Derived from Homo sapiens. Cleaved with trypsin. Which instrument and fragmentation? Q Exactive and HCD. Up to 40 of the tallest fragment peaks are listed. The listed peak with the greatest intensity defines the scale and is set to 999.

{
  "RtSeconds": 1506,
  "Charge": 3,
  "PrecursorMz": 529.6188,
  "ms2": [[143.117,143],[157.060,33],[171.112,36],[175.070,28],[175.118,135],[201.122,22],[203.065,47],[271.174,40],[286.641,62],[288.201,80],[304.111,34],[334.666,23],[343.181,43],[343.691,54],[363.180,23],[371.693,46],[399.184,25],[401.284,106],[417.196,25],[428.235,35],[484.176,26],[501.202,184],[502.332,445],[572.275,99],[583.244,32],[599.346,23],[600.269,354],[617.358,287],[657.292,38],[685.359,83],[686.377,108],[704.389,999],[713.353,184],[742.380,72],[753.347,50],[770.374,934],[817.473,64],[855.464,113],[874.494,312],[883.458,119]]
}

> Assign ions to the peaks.
- y1 +R, 175.118
- y2 +I, 288.201
- y3 +L, 401.284
- y4 +T, 502.332
- y5 +D, 617.358
- y6 +S, 704.389
- y7 +I, 817.473
- y8 +G, 874.494
- b4, 501.202
- b5 +V, 600.269
- b6 +L, 713.353
- b7 +G, 770.374
- b8 +I, 883.458
- y2-NH3, 271.174
- y5-H2O, 599.346
- y6-H2O, 686.377
- y6-H2O(2+), 343.691
- b4-NH3, 484.176
- b5-NH3, 583.244
- b7-NH3, 753.347
- a5, 572.275
- a6, 685.359
- a7, 742.380
- a8, 855.464
- int(LG-CO), 143.117
- int(LG), 171.112
- int(SD-CO), 175.070
- int(IS), 201.122
- int(SD), 203.065
- int(SDT), 304.111
- int(ISDT), 417.196

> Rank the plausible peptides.
1. NDRDVLGISDTLIR: 99%